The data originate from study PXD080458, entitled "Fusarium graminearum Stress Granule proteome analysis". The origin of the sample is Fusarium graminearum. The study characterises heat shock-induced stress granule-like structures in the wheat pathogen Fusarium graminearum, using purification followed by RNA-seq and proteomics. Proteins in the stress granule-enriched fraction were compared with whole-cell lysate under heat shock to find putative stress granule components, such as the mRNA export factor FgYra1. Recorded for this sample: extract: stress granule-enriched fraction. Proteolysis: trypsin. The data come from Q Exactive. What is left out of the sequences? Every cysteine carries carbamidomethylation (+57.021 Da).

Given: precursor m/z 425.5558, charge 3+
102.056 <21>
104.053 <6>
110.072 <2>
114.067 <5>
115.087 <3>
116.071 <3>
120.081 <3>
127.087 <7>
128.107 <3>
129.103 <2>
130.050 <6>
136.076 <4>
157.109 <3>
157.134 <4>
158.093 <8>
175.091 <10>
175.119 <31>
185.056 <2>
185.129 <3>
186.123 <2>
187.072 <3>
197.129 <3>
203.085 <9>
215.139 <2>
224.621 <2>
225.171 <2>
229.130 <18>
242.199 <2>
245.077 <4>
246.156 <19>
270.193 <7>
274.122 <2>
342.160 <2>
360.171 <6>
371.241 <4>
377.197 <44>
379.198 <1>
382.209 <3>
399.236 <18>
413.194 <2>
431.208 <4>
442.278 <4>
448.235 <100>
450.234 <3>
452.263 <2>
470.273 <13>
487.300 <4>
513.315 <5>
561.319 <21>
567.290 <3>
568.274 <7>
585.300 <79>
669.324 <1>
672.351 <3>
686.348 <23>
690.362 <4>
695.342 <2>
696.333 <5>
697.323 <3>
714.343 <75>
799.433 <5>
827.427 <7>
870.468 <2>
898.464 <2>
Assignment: RLEADELAMAR [99%]
PTMs: none; Formula: C52H91N17O18S; Monoisotopic mass: 1273.6449 Da; Backbone bonds with an ion: 9 of 10; Source protein: Cytochrome oxidase c assembly domain-containing protein (FUG_LOCUS831, A0A4U9F0P1); Protein positions: 118-128
Identified fragments:
102.056 <21> "immonium E"
104.053 <6> "immonium M"
110.072 <2> "?"
114.067 <5> "?"
115.087 <3> "?"
116.071 <3> "?"
120.081 <3> "?"
127.087 <7> "b2-NH3^2"
128.107 <3> "?"
129.103 <2> "?"
130.050 <6> "?"
136.076 <4> "?"
157.109 <3> "y1-H2O"
157.134 <4> "LA-CO internal"
158.093 <8> "y1-NH3"
175.091 <10> "AM-CO internal"
175.119 <31> "y1"
185.056 <2> "?"
185.129 <3> "LA internal"
186.123 <2> "?"
187.072 <3> "AD internal"
197.129 <3> "?"
203.085 <9> "AM internal"
215.139 <2> "?"
224.621 <2> "y4^2"
225.171 <2> "?"
229.130 <18> "y2-NH3"
242.199 <2> "a2"
245.077 <4> "DE internal"
246.156 <19> "y2"
270.193 <7> "b2"
274.122 <2> "AMA internal"
342.160 <2> "?"
360.171 <6> "y3-NH3"
371.241 <4> "a3"
377.197 <44> "y3"
379.198 <1> "?"
382.209 <3> "b3-NH3"
399.236 <18> "b3"
413.194 <2> "?"
431.208 <4> "y4-NH3"
442.278 <4> "a4"
448.235 <100> "y4"
450.234 <3> "?"
452.263 <2> "b4-H2O"
470.273 <13> "b4"
487.300 <4> "?"
513.315 <5> "?"
561.319 <21> "y5"
567.290 <3> "b5-H2O"
568.274 <7> "b5-NH3"
585.300 <79> "b5"
669.324 <1> "?"
672.351 <3> "y6-H2O"
686.348 <23> "a6"
690.362 <4> "y6"
695.342 <2> "?"
696.333 <5> "b6-H2O"
697.323 <3> "b6-NH3"
714.343 <75> "b6"
799.433 <5> "a7"
827.427 <7> "b7"
870.468 <2> "a8"
898.464 <2> "b8"